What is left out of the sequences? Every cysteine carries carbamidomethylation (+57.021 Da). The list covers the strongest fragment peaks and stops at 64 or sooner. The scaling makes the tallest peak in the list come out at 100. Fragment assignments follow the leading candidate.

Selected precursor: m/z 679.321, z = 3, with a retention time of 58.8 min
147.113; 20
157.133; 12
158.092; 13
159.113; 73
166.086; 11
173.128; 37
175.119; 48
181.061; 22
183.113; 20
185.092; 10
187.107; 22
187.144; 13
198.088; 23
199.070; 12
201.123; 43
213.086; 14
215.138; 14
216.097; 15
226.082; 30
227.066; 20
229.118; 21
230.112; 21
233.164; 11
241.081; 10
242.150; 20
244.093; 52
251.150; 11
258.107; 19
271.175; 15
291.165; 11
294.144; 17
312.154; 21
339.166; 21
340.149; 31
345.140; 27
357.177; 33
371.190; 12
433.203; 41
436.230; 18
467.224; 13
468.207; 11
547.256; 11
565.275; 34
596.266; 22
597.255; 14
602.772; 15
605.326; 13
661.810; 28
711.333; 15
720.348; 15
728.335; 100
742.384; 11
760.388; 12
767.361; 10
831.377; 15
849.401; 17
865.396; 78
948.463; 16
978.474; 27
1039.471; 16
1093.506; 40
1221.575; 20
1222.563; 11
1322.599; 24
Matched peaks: y1 +R 175.119; y3 +NF 436.230; y4 +E 565.275; y5 +Y 728.335; y6 +H 865.396; y6++ 433.203; y7 +L 978.474; y8 +D 1093.506; y8++ 547.256; y9 +Q 1221.575; y10 +T 1322.599; y10++ 661.810; b2 +QD 244.093; b3 +L 357.177; y1-NH3 158.092; y9-NH3++ 602.772; y13-NH3++ 831.377; b2-H2O 226.082; b2-NH3 227.066; b3-H2O 339.166; b3-NH3 340.149; b4-H2O 467.224; b4-NH3 468.207; b5-H2O 596.266; b5-NH3 597.255; b9-H2O 1039.471; a2 216.097; internal-VT-CO 173.128; internal-VT-H2O 183.113; internal-VT 201.123; internal-DL 229.118; internal-TQ 230.112; internal-LQ 242.150; internal-LH 251.150; internal-QE 258.107; internal-TQD 345.140; internal-LQE 371.190
Proposed peptide: QDLQEVTQDLHYENFR picked at isotope +1
Estimated probability: 90%
Runners-up: none
Modified residues: none
Theoretical neutral mass: 2033.9443 Da
Matched intensity: 69%
Protein match: Septin-2 (SEPTIN2, Q15019)
Residues: 285-300
Residues the ladder does not order: Q1-D2, Q4-V6, N14-F15

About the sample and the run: Organism: Homo sapiens. The experiment used HCD for fragmentation.